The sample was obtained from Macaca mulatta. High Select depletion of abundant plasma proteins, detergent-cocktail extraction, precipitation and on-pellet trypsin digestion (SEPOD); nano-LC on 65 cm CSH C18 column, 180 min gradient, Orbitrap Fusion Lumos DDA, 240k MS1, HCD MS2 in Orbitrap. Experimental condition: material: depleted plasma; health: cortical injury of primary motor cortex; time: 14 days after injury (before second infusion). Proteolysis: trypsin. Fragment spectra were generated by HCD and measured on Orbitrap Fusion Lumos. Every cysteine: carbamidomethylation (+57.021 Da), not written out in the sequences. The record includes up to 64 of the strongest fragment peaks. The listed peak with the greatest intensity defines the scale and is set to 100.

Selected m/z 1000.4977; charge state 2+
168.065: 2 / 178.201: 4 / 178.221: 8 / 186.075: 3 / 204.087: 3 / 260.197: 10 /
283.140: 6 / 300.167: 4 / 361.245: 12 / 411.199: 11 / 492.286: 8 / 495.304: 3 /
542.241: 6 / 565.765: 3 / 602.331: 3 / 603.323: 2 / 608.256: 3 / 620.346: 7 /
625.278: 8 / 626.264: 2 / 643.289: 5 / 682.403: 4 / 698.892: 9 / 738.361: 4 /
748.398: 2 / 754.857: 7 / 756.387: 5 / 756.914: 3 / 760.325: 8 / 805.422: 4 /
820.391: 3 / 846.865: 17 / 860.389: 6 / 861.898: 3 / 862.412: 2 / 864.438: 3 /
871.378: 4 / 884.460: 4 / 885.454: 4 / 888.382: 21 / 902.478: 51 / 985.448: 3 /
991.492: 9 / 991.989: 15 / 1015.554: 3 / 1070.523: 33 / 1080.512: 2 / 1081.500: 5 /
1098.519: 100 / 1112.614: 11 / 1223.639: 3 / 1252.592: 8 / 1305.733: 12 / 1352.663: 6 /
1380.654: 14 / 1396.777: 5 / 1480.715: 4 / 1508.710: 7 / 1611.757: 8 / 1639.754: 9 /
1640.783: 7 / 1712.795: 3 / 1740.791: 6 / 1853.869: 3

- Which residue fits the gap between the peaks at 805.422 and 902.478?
  A difference of 97.056 is observed; it matches proline (P), residue mass 97.053.

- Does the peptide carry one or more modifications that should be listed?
  Negative.

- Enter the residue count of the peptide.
  Residue count: 18.

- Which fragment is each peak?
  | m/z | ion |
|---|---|
| 260.197 | y2 |
| 361.245 | y3 |
| 492.286 | y4 |
| 620.346 | y5 |
| 748.398 | y6 |
| 805.422 | y7 |
| 902.478 | y8 |
| 1015.554 | y9 |
| 1112.614 | y10 |
| 1396.777 | y12 |
| 698.892 | y12++ |
| 864.438 | y15++ |
| 760.325 | b7 |
| 888.382 | b8 |
| 1098.519 | b10 |
| 1252.592 | b12 |
| 1380.654 | b13 |
| 1508.710 | b14 |
| 754.857 | b14++ |
| 1639.754 | b15 |
| 1740.791 | b16 |
| 1853.869 | b17 |
| 602.331 | y5-H2O |
| 603.323 | y5-NH3 |
| 884.460 | y8-H2O |
| 885.454 | y8-NH3 |
| 1223.639 | y11-NH3 |
| 1080.512 | b10-H2O |
| 1081.500 | b10-NH3 |
| 861.898 | b16-H2O++ |
| 860.389 | a8 |
| 1070.523 | a10 |
| 1352.663 | a13 |
| 1480.715 | a14 |
| 1611.757 | a15 |
| 1712.795 | a16 |
| 991.492 | precursor-H2O++ |
| 991.989 | precursor-NH3++ |
| 283.140 | internal-PGQ |
| 411.199 | internal-PGQQ |
| 495.304 | internal-RQPL |
| 542.241 | internal-PGQQM |
| 643.289 | internal-PGQQMT |

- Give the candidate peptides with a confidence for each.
  SGQSEDRQPLPGQQMTLK (almost certain)

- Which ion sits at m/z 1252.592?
  The annotation at m/z 1252.592 is b12, which stands for the first 12 residues (SGQSEDRQPLPG), charge 1+.

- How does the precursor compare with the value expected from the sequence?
  The calculated value is m/z 1000.4969, and the resulting error is +0.8 ppm.

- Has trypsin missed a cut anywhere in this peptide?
  1, after R7.